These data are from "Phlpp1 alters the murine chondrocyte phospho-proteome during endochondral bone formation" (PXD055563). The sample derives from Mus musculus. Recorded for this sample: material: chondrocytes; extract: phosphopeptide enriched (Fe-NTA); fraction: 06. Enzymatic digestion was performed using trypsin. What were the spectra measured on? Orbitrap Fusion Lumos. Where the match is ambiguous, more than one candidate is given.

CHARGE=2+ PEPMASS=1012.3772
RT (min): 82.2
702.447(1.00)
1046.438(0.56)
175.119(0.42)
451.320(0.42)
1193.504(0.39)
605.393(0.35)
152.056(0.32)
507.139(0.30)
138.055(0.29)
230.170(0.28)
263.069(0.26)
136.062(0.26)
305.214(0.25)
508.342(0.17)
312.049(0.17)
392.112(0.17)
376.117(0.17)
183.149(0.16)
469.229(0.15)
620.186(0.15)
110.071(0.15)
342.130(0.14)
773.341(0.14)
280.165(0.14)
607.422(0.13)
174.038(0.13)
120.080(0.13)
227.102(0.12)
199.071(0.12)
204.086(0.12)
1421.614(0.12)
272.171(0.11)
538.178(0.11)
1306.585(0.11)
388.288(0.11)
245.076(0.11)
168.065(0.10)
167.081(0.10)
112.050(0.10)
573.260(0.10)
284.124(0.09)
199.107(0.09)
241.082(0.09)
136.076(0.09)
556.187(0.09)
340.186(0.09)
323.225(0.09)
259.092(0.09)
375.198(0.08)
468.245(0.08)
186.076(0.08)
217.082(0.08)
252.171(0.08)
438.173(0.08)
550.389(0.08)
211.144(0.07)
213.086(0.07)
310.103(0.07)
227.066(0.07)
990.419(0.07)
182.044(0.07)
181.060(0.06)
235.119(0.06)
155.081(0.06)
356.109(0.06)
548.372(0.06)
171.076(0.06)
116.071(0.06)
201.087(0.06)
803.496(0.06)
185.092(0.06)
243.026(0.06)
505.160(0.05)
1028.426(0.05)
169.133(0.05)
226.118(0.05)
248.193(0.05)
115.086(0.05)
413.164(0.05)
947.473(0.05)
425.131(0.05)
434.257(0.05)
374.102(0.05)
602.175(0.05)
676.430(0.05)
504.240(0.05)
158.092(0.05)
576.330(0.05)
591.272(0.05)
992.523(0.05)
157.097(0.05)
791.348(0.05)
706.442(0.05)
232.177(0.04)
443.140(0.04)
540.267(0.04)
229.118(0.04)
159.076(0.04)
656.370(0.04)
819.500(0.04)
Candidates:
#1 [+42.0106]-ADM[+15.9949]EDLFGS[+79.9663]EAESEAER [0.65]
#2 [+42.0106]-ADM[+15.9949]EDLFGSEAES[+79.9663]EAER [0.30]
Protein's organism: Mus musculus
Assignments (first sequence): 175.12 = y1, 375.20 = y3, 504.24 = y4, 591.27 = y5, 791.35 = y7, 376.12 = b3, 505.16 = b4, 620.19 = b5, 158.09 = y1-NH3, 573.26 = y5-H2O, 773.34 = y7-H2O, 1046.44 = y10-H3PO4, 1193.50 = y11-H3PO4, 1306.59 = y12-H3PO4, 1421.61 = y13-H3PO4, 556.19 = b5-CH4SO, 602.18 = b5-H2O, 201.09 = a2, 374.10 = internal-DM[+15.9949]E-H2O, 392.11 = internal-DM[+15.9949]E, 507.14 = internal-DM[+15.9949]ED, 120.08 = immonium F